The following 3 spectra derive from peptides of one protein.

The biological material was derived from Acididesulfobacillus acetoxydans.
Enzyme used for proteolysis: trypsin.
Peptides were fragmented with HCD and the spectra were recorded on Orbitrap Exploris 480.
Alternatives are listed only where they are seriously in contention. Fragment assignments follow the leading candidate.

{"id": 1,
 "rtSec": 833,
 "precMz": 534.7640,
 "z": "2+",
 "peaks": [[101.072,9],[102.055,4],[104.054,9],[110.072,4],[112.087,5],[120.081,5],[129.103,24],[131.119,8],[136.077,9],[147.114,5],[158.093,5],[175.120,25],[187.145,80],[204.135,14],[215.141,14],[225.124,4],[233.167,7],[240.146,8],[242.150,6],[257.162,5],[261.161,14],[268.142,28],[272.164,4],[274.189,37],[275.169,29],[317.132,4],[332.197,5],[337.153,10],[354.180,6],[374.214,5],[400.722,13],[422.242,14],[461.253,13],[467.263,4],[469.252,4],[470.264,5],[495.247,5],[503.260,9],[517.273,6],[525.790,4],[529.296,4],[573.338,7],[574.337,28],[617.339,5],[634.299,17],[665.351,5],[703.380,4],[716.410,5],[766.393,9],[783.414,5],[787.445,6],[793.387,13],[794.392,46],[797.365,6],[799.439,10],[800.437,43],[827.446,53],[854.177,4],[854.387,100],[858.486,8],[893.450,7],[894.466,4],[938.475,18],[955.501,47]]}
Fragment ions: 175.12 (y1+), 374.21 (y3+), 503.26 (y4+), 634.30 (y5+), 797.37 (y6+), 854.39 (y7+), 215.14 (b2+), 272.16 (b3+), 158.09 (y1-NH3+), 187.15 (a2+), 101.07 (Imm-Q), 102.06 (Imm-E), 104.05 (Imm-M), 112.09 (Imm-R-NH3), 136.08 (Imm-Y)
Top candidate: TIGYMEAQR
Assignment confidence: 99%
Probable second peptide in the scan: MGQVEAQAAVNAEKR/3 at m/z 534.61, with 317.13 (b3+), 617.34 (y5+), 716.41 (y6+), 787.45 (y7+), 858.49 (y8+)

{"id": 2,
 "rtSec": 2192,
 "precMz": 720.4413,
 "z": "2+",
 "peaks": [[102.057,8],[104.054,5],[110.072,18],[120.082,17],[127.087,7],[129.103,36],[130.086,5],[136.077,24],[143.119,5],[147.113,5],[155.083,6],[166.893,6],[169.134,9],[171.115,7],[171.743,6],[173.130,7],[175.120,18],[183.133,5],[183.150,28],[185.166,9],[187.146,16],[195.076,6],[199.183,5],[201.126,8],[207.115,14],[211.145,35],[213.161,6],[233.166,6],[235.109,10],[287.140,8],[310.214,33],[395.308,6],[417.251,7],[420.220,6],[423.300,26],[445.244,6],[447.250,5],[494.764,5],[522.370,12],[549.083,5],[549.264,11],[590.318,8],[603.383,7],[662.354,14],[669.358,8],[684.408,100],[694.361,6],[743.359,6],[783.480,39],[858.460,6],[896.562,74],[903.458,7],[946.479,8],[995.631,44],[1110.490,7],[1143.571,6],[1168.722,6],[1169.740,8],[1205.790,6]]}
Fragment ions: 175.12 (y1+), 684.41 (y6+), 783.48 (y7+), 896.56 (y8+), 995.63 (y9+), 603.38 (y11++), 235.11 (b2+), 445.24 (b4+), 207.12 (a2+), 417.25 (a4+), 183.15 (int PL-CO), 185.17 (int LV-CO), 211.15 (int PL), 213.16 (int LV), 310.21 (int PLV), 423.30 (int PLVL), 522.37 (int PLVLV), 102.06 (Imm-E), 136.08 (Imm-Y)
Top candidate: YAPLVLVPVEIAR
Assignment confidence: 99%

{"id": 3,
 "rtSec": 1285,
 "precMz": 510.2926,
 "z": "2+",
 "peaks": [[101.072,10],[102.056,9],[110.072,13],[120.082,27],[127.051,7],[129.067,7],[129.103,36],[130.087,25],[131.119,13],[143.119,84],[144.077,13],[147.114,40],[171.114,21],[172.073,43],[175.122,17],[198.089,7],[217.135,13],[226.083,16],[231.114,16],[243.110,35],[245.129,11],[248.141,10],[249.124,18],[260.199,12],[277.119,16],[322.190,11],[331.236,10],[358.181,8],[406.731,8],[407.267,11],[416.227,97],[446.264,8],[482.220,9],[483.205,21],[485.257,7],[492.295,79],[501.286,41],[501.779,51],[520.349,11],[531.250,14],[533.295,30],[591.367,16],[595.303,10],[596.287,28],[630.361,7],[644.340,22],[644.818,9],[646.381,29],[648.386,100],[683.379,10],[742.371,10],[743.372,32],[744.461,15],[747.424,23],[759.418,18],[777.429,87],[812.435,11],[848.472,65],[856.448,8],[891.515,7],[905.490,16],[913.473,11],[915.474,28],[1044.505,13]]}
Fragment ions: 147.11 (y1+), 260.20 (y2+), 407.27 (y3+), 520.35 (y4+), 891.52 (y7+), 446.26 (y7++), 129.10 (y1-H2O+), 130.09 (y1-NH3+), 482.22 (b4-H2O+), 483.21 (b4-NH3+), 595.30 (b5-H2O+), 596.29 (b5-NH3+), 742.37 (b6-H2O+), 856.45 (b7-NH3+), 101.07 (a1+), 248.14 (a2+), 501.29 (precursor-H2O++), 501.78 (precursor-NH3++), 485.26 (int FSHL), 110.07 (Imm-H), 120.08 (Imm-F)
Top candidate: QFSHLFLK
Assignment confidence: 99%
Probable second peptide in the scan: NGAEGVGLFR/2 at m/z 510.27, with 172.07 (b2+), 243.11 (b3+), 322.19 (y2+), 492.30 (y4+), 591.37 (y5+), 648.39 (y6+), 777.43 (y7+), 848.47 (y8+), 905.49 (y9+)

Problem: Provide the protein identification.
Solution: DNA helicase-like protein (DEACI_0032, A0A8S0WR66).